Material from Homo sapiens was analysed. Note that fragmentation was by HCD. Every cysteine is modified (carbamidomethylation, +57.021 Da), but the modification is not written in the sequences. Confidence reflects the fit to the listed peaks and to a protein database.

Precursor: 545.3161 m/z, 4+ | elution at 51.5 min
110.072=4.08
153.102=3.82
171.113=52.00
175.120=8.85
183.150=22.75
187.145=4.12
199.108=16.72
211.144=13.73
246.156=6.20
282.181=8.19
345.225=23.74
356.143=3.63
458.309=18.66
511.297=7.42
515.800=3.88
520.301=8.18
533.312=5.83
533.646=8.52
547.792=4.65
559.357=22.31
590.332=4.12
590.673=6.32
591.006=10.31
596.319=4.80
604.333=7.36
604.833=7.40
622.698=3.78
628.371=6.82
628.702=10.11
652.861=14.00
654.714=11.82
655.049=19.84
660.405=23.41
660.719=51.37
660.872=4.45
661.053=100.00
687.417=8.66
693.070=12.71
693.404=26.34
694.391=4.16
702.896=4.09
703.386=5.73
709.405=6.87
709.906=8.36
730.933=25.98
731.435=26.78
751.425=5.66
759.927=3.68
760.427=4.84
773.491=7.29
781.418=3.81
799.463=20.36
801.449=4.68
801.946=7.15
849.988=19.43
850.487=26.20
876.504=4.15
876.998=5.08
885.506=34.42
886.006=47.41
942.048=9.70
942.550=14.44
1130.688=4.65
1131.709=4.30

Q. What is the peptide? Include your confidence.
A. TPPLATHSSRPFLLTTIVAR, confident

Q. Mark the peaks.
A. y1 at 175.120, y2 at 246.156, y3 at 345.225, y4 at 458.309, y5 at 559.357, y6 at 660.405, y7 at 773.491, y10 at 1130.688, y12²⁺ at 687.417, y13²⁺ at 730.933, y14²⁺ at 799.463, y14³⁺ at 533.312, y15²⁺ at 849.988, y16²⁺ at 885.506, y16³⁺ at 590.673, y17²⁺ at 942.048, y17³⁺ at 628.371, y18³⁺ at 660.719, y19³⁺ at 693.070, b2 at 199.108, b13²⁺ at 703.386, b14²⁺ at 759.927, y16-H2O²⁺ at 876.504, y16-NH3²⁺ at 876.998, b15-H2O²⁺ at 801.449, a2 at 171.113, int PL-CO at 183.150, int PL at 211.144, int PLA at 282.181, immonium H at 110.072, y14³⁺ 13C at 533.646, y16³⁺ 13C at 591.006, y17³⁺ 13C at 628.702, y18³⁺ 13C at 661.053, y19³⁺ 13C at 693.404, y13²⁺ 13C at 731.435, b14²⁺ 13C at 760.427, b15-H2O²⁺ 13C at 801.946, y15²⁺ 13C at 850.487, y16²⁺ 13C at 886.006, y17²⁺ 13C at 942.550

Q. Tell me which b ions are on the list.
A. b2, b13 and b14.